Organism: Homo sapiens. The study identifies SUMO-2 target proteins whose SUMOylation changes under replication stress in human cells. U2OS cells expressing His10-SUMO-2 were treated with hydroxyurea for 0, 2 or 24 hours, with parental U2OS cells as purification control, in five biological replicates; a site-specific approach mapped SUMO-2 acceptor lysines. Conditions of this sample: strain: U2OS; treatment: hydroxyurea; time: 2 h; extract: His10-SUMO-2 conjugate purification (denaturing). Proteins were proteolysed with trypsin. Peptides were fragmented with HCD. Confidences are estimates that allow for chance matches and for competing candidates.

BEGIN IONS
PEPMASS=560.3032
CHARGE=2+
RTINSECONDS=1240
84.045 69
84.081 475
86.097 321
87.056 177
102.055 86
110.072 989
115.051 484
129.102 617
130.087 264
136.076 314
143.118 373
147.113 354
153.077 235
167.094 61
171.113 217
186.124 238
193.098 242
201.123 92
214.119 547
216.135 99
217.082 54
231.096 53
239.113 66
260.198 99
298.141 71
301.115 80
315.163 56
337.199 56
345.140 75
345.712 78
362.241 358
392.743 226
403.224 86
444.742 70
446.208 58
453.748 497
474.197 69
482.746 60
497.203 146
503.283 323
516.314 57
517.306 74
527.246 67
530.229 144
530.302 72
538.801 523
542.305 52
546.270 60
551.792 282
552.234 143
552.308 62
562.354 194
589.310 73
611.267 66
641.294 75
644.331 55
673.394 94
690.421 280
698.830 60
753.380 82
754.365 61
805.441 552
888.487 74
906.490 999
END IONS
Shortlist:
1. (+43.01)-AVTDQTVSKK 99%
Mods: carbamylation on the N-terminus
Formula: C46H82N14O18
Matched intensity: 58%
Bond coverage: 7 of 9
Protein: Coilin (COIL, P38432)
Organism: Homo sapiens
Order not shown by the fragments: T6-V7, S8-K9
Peak labels: 147.113 y1, 362.241 y3, 562.354 y5, 690.421 y6, 345.712 y6++, 805.441 y7, 403.224 y7++, 906.490 y8, 453.748 y8++, 503.283 y9++, 115.051 b1, 214.119 b2, 315.163 b3, 129.102 y1-H2O, 130.087 y1-NH3, 673.394 y6-NH3, 337.199 y6-NH3++, 888.487 y8-H2O, 444.742 y8-H2O++, 641.294 b6-H2O, 87.056 a1, 186.124 a2, 551.792 precursor-NH3++, 201.123 int(VT), 216.135 int(SK), 217.082 int(TD), 345.140 int(TDQ), 84.045 immonium Q-NH3, 84.081 immonium K-NH3